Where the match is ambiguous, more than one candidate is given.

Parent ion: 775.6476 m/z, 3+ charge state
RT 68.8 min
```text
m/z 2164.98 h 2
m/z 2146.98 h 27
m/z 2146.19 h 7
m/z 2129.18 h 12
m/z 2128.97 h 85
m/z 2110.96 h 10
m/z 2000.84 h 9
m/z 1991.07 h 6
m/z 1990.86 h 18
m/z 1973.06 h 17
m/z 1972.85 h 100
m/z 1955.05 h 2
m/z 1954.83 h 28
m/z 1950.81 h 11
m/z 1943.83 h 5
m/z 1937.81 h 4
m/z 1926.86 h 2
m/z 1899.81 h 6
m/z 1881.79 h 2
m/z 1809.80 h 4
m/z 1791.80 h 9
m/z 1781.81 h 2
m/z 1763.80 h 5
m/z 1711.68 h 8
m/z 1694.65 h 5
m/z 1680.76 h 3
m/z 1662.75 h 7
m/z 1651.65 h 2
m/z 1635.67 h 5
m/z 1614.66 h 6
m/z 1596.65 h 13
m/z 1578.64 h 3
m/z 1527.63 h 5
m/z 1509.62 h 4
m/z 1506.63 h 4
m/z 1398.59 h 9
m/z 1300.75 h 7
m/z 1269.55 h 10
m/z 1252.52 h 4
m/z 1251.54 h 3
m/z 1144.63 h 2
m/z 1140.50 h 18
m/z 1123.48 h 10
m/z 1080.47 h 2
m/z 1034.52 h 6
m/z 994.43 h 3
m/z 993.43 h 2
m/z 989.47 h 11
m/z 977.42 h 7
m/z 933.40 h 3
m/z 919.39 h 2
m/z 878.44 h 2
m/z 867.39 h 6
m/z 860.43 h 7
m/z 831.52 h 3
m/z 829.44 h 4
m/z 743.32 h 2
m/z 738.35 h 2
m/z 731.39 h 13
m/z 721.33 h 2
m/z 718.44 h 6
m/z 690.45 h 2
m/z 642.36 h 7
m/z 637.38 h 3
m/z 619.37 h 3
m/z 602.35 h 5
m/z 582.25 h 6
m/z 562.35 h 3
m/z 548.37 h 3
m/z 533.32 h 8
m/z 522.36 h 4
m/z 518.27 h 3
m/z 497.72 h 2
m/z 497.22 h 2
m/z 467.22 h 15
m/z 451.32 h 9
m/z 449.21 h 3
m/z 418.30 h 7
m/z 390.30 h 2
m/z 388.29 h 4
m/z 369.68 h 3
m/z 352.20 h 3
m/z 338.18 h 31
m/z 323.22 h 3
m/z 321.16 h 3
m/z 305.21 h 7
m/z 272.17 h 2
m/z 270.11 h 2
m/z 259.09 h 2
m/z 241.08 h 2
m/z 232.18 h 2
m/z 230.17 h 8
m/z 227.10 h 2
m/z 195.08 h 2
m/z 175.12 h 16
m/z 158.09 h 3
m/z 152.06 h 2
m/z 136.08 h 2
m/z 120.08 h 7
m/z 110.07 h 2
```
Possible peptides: {"(tmtpro)-LDS(ph)EEEFGS(ph)ERDEYR": "99%"}
Modified residues: a TMTpro tag on the N-terminus, phosphorylation on S3 and phosphorylation on S9 | Formula: C85[13C]7H140N22[15N]2O42P2 | Mass error: +0.1 ppm | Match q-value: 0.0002 | Observed mass: 2323.921 Da
Fragment ions: 338.18 [y2] | 1140.50 [y9-H3PO4] | 175.12 [y1] | 467.22 [y3] | 731.39 [b4-H3PO4] | 989.47 [b6-H3PO4] | 1269.55 [y10-H3PO4] | 1398.59 [y11-H3PO4] | 533.32 [b2] | 305.21 [whole tag] | 860.43 [b5-H3PO4] | 418.30 [b1] | 120.08 [imm(F)] | 867.39 [y6] | 582.25 [y4] | 602.35 [b3-H3PO4] | 1527.63 [y12-H3PO4] | 369.68 [y5^2] | 158.09 [y1-NH3] | 321.16 [y2-NH3] | 449.21 [y3-H2O] | 994.43 [y8-H3PO4 iso1] | 993.43 [y8-H3PO4] | 390.30 [a1] | 497.72 [y8-H3PO4^2 iso1] | 738.35 [y5] | 497.22 [y8-H3PO4^2] | 136.08 [imm(Y)] | 721.33 [y5-NH3]

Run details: The sample was prepared from Mus musculus. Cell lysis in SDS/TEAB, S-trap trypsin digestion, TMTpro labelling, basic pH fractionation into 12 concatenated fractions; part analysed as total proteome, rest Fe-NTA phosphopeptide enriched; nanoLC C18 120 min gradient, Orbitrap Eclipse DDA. The sample: material: chondrocytes; extract: phosphopeptide enriched (Fe-NTA); fraction: 08. The digestion used trypsin.